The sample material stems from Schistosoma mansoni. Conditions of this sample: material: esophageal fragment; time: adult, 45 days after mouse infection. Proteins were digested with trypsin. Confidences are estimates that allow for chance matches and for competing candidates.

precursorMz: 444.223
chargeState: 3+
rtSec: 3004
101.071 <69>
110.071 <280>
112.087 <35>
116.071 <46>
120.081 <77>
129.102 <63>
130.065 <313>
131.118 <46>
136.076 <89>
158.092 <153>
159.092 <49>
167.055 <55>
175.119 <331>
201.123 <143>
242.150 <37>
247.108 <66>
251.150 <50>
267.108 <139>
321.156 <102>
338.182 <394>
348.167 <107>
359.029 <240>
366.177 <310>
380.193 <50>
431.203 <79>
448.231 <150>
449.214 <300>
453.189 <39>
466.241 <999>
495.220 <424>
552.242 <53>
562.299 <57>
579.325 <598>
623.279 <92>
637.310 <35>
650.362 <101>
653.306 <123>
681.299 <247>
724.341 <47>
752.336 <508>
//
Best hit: DLHEWALQYR
Match probability: 0.99
PTMs: none | Elemental formula: C61H87N17O17 | Intensity explained: 84% | Bonds covered: 7 of 9 | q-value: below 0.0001 | Protein: Clathrin light chain (A0A3Q0KCU0) | Location: 80-89
Assigned peaks:
- imm. Q, 101.071
- imm. H, 110.071
- imm. R-NH3, 112.087
- imm. Y, 136.076
- y1-NH3, 158.092
- imm. W, 159.092
- y1, 175.119
- a2, 201.123
- LQ internal, 242.150
- LH internal, 251.150
- HE internal, 267.108
- y2-NH3, 321.156
- y2, 338.182
- b3-H2O, 348.167
- b3, 366.177
- LHE internal, 380.193
- y3-H2O, 448.231
- y3-NH3, 449.214
- HEW internal, 453.189
- y3, 466.241
- b4, 495.220
- y4-NH3, 562.299
- y4, 579.325
- y5, 650.362
- a5, 653.306
- b5, 681.299
- a6, 724.341
- b6, 752.336